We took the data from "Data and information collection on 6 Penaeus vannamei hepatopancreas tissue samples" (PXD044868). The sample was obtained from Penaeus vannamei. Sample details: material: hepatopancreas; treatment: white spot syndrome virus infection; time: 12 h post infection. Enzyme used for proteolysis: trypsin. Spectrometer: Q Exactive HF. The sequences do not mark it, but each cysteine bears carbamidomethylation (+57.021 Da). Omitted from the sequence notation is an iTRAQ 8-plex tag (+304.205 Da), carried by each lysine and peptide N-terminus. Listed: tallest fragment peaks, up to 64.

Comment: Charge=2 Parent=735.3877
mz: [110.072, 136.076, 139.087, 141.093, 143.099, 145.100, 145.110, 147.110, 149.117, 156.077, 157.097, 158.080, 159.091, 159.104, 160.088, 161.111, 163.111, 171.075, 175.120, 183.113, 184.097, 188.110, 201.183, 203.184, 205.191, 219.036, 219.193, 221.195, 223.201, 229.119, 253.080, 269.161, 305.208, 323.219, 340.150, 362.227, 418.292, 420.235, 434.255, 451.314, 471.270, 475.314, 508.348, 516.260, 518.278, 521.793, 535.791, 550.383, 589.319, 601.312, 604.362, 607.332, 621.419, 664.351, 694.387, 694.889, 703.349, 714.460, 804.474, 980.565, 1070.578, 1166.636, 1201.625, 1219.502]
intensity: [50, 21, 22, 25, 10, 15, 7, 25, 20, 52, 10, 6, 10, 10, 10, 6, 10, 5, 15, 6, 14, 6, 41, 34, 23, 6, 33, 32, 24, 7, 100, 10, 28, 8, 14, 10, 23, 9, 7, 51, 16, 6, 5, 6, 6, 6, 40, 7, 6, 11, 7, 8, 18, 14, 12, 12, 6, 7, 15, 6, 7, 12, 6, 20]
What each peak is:
156.077,y1 +H
269.161,y2 +L
418.292,b1 +I
475.314,b2 +G
804.474,b5 +TVE
471.270,b6²⁺ +H
1070.578,b7 +E
535.791,b7²⁺
1201.625,b8 +M
601.312,b8²⁺
110.072,H immonium
Match: IGTVEHEMLH
Probability: 99%
Mods: only the fixed ones; Formula: C57[13C]7H104N17[15N]O19S; Calculated mass: 1468.7651 Da; Error: -2.9 ppm; Intensity explained: 22%; Backbone bonds with an ion: 7 of 9; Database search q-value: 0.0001; Precursor neutral mass: 1468.761 Da; Order not shown by the fragments: T3-E5